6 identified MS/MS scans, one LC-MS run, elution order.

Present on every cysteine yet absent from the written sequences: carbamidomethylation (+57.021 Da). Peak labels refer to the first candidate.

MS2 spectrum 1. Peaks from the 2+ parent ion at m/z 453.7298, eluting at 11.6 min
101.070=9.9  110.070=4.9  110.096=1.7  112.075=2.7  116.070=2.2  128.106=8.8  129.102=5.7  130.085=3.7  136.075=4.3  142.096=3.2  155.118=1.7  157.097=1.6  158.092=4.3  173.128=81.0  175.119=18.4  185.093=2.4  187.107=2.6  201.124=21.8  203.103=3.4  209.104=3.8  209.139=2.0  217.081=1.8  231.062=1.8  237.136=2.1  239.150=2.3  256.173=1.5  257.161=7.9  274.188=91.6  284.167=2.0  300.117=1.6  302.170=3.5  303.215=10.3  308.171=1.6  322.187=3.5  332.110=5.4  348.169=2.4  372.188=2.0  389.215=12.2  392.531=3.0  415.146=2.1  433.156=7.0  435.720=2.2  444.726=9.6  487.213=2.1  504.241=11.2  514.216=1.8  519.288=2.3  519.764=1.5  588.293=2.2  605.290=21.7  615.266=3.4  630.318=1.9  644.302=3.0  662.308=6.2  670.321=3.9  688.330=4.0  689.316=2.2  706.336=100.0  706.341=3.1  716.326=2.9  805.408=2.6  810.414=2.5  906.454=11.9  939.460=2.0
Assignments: y1 175.119, y2 274.188, y3 389.215, y4 504.241, y5 605.290, y6 706.336, y7 805.408, b2 201.124, b3 302.170, y1-NH3 158.092, y2-NH3 257.161, y3-NH3 372.188, y4-NH3 487.213, y6-H2O 688.330, y6-NH3 689.316, b6-H2O 615.266, a2 173.128, prec-H2O(2+) 444.726, prec 906.454, int(TT-H2O) 185.093, int(TT) 203.103, int(TD) 217.081, int(DD) 231.062, int(TDD) 332.110, int(TTDD) 433.156
Proposed sequence: TVTTDDVR
Confidence: firm
Other possibilities: nothing close
PTMs: none | Molecular formula: C36H63N11O16 | Calculated monoisotopic mass: 905.4454 Da | Bonds covered: 7 of 7 | Observed mass: 905.445 Da

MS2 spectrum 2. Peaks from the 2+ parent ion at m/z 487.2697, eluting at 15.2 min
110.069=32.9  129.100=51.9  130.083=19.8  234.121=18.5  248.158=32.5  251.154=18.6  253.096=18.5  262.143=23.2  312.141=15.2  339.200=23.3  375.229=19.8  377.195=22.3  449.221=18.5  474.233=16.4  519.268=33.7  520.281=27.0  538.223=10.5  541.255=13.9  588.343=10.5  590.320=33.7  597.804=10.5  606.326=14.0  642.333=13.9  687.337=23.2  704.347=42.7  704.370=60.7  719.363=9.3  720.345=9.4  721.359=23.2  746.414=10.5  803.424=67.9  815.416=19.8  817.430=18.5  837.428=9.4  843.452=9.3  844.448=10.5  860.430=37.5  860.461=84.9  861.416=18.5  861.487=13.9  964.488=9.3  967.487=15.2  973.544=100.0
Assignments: y2 262.143, y3 375.229, y5 519.268, y6 590.320, y7 704.347, y8 803.424, y9 860.461, y7-NH3 687.337, prec 973.544
Proposed sequence: IGVNAGSLDK
Confidence: firm
Other possibilities: nothing close
PTMs: none | Molecular formula: C41H72N12O15 | Calculated monoisotopic mass: 972.5240 Da | Bonds covered: 7 of 9 | Observed mass: 972.525 Da

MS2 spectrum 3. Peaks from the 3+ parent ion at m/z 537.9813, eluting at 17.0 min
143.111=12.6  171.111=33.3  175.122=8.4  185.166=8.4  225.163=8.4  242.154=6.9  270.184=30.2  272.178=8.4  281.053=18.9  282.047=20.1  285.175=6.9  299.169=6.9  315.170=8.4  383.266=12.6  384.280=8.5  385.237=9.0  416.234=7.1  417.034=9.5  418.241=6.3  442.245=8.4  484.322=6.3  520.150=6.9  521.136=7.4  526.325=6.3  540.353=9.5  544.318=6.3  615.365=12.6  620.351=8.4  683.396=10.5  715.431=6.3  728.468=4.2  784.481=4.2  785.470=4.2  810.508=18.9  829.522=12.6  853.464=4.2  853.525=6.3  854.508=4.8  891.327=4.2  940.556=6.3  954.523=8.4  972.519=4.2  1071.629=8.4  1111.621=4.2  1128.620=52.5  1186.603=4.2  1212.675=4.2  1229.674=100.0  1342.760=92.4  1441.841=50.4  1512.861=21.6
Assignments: y1 175.122, y13 1128.620, y14 1229.674, y15 1342.760, y16 1441.841, y17 1512.861, b2 171.111, b3 270.184, b4 383.266, b5 484.322, y4-NH3 442.245, y7-NH3 683.396
Proposed sequence: VAVITGGGSGIGLAAGRR
Confidence: good
Other possibilities: nothing close
PTMs: none | Molecular formula: C68H122N24O21 | Calculated monoisotopic mass: 1610.9216 Da | Bonds covered: 6 of 17 | Observed mass: 1610.922 Da

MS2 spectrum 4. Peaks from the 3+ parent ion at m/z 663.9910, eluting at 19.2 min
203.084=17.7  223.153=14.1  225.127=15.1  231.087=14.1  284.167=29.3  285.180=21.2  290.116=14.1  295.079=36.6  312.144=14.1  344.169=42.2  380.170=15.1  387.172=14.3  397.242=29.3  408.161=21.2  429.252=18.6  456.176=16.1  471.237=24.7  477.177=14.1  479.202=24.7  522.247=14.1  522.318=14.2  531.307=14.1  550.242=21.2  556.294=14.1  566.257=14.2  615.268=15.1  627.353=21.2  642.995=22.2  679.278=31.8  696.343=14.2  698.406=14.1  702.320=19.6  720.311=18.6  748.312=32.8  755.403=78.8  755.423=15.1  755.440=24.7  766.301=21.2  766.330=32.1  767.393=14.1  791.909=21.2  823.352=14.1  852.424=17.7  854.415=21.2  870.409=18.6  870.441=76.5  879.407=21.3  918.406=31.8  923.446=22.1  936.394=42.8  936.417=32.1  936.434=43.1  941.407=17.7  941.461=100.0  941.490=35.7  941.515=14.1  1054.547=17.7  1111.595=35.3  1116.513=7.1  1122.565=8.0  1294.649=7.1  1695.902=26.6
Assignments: y2 284.167, y5 627.353, y7 755.403, y8 870.441, y9 941.461, y9(2+) 471.237, y10 1054.547, y11 1111.595, y11(2+) 556.294, y16(2+) 791.909, y17 1695.902, b2 295.079, b3 408.161, b4 479.202, b5 550.242, b6 679.278, b7 766.301, b8 879.407, b9 936.417, y8-H2O 852.424, y9-H2O 923.446, y13-NH3 1294.649, b7-H2O 748.312, b9-H2O 918.406, a3 380.170
Proposed sequence: M[+15.9949]M[+15.9949]LAAESLGIADGATELHK
Confidence: firm
Other possibilities: nothing close
PTMs: oxidation on M1 and oxidation on M2 | Molecular formula: C83H140N22O30S2 | Calculated monoisotopic mass: 1988.9547 Da | Bonds covered: 13 of 18 | Observed mass: 1988.951 Da

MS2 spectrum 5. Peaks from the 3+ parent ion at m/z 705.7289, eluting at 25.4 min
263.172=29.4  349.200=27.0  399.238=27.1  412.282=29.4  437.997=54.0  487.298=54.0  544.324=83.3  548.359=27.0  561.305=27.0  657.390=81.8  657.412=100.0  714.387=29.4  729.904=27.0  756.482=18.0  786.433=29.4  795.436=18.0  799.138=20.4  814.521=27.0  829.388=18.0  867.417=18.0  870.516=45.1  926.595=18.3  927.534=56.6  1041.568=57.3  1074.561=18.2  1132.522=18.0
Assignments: y4 487.298, y5 544.324, y6 657.412, y7 756.482, y9 870.516, y10 927.534, b7 714.387, b10 1041.568, b15(2+) 729.904, b16(2+) 786.433, y3-NH3 399.238, b8-H2O 795.436
Proposed sequence: APHTPPLVIDFGGGVLGALQR
Confidence: good
Other possibilities: nothing close
PTMs: none | Molecular formula: C97H155N27O26 | Calculated monoisotopic mass: 2114.1637 Da | Bonds covered: 8 of 20 | Observed mass: 2114.165 Da

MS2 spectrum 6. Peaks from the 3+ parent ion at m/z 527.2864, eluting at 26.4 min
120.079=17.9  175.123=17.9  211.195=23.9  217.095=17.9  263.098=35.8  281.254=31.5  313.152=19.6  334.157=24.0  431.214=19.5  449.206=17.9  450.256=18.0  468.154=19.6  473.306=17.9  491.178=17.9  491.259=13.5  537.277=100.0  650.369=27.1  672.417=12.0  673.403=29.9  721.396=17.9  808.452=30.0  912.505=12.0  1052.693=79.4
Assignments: y5 537.277, y6 650.369, y7 721.396, b2 263.098, b4 449.206, F immonium 120.079
Proposed sequence: FDVSLPLSAISGFAR
Confidence: good
Other possibilities: nothing close
PTMs: none | Molecular formula: C73H114N18O21 | Calculated monoisotopic mass: 1578.8406 Da | Bonds covered: 5 of 14 | Observed mass: 1578.837 Da

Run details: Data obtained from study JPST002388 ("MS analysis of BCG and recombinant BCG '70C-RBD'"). Experimental condition: organism: Mycobacterium bovis BCG; medium: Sauton medium; extract: SDS-PAGE gel band, in-gel trypsin digest. Protein cleavage by trypsin. Spectra from TripleTOF 5600.